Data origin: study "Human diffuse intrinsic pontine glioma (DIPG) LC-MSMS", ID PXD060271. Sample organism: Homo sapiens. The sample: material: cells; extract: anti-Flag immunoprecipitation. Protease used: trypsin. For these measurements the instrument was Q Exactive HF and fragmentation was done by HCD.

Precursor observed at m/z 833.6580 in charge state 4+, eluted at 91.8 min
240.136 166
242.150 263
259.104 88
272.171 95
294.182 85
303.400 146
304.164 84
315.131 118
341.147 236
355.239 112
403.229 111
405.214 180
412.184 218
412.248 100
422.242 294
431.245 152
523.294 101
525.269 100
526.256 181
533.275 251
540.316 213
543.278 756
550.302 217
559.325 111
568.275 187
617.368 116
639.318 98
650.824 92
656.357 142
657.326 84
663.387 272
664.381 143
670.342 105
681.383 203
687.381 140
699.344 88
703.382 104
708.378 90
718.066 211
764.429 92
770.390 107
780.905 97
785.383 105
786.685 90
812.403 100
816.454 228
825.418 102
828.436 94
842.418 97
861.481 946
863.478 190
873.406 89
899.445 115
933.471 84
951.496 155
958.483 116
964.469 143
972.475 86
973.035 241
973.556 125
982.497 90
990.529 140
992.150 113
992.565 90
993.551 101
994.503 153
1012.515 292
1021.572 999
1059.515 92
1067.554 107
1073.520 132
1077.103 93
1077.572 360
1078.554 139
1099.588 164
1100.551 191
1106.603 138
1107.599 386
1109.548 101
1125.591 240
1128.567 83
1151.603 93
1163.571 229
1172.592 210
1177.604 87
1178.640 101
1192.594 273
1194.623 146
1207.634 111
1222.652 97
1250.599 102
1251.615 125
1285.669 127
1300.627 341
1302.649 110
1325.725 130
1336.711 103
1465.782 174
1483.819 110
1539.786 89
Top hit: TVC(pam)IYGHLDVQPAALEDGWDSEPFTLVER
Chance of being right: 65%
Annotated peaks: 304.164 is y2, 403.229 is y3, 617.368 is y5, 764.429 is y6, 861.481 is y7, 431.245 is y7(2+), 990.529 is y8, 1077.572 is y9, 1192.594 is y10, 958.483 is b8, 1073.520 is b9, 1172.592 is b10, 1300.627 is b11, 650.824 is b11(2+), 699.344 is b12(2+), 1539.786 is b14, 770.390 is b14(2+), 422.242 is y7-H2O(2+), 240.136 is int(PAA)